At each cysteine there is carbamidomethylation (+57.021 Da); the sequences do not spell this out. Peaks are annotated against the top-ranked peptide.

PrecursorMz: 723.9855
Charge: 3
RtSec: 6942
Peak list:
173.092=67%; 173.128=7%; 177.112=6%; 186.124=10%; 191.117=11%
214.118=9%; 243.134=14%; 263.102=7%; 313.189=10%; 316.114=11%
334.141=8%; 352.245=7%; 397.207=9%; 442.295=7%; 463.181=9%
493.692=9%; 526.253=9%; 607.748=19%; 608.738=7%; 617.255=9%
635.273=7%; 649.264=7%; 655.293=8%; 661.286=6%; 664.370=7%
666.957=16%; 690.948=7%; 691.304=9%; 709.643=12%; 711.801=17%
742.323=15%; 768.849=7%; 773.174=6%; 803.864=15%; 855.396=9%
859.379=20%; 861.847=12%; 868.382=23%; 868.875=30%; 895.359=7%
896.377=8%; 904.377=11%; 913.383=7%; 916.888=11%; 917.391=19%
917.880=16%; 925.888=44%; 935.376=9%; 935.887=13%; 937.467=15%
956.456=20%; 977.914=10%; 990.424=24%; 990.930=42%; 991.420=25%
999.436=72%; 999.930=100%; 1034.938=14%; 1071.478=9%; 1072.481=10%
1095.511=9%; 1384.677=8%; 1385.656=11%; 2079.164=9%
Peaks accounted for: {"173.092": "b2+", "263.102": "int. FD", "316.114": "int. DEA", "334.141": "int. AFD", "397.207": "y3+", "463.181": "int. AFDE", "526.253": "y4+", "617.255": "b6-H2O+", "635.273": "b6+", "655.293": "y5+", "711.801": "y12++", "742.323": "y6+", "803.864": "y14++", "855.396": "y7+", "859.379": "y15-H2O++", "868.382": "y15++", "916.888": "y16-H2O++", "917.391": "y16-NH3++", "925.888": "y16++", "956.456": "y8+", "990.424": "y17-H2O++", "990.930": "y17-NH3++", "999.436": "y17++", "999.930": "y17++ M+1", "1034.938": "y18++", "1071.478": "y9+", "1072.481": "y9+ M+1"}
Putative peptide: TAFDEAIAELDTLSEESYK, carrying a calcium ion in place of two protons (+37.947 Da) at an undetermined site
Reliability: high
Alternatives: none
Species: Mus musculus
Measured neutral mass: 2168.935 Da

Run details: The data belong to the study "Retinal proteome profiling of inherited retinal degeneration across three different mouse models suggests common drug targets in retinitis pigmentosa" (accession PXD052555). The sample material stems from Mus musculus. The digest was prepared with trypsin. Instrument and fragmentation method: Q Exactive, HCD.